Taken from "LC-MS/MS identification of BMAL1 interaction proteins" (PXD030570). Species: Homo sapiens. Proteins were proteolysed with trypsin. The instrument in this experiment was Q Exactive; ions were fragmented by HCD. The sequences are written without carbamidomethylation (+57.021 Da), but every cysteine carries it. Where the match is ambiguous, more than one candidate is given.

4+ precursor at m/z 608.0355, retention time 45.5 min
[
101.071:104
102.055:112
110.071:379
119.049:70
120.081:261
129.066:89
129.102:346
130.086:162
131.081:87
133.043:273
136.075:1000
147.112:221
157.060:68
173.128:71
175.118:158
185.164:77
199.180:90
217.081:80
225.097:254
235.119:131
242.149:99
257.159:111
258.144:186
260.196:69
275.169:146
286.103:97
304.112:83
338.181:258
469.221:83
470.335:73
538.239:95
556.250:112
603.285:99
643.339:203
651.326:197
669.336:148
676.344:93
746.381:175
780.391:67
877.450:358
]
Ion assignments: 101.071 is immonium Q, 102.055 is immonium E, 110.071 is immonium H, 129.102 is y(1)-H2O, 130.086 is y(1)-NH3, 133.043 is immonium C(cam), 136.075 is immonium Y, 147.112 is y(1), 217.081 is internal SE, 225.097 is b(2), 235.119 is internal PH, 257.159 is y(2)-H2O, 258.144 is y(2)-NH3, 275.169 is y(2), 286.103 is internal SSE-H2O, 304.112 is internal SSE, 338.181 is b(3), 469.221 is b(4), 538.239 is b(5)-H2O, 556.250 is b(5), 603.285 is internal PHGPVD, 643.339 is y(6), 651.326 is b(6)-H2O, 669.336 is b(6), 780.391 is y(7), 877.450 is y(8)
Possible peptides: {"SHLMSLYSACSSEVPHGPVDQK": "fairly confident"}
PTMs: only the fixed ones | Theoretical neutral mass: 2428.1151 Da | Error: -0.9 ppm | Matched intensity: 78% | Bonds covered: 10 of 21 | Protein's organism: Homo sapiens | Measured neutral mass: 2428.113 Da | Residues whose order the peaks leave open: S1-H2, Y7-V14, G17-D20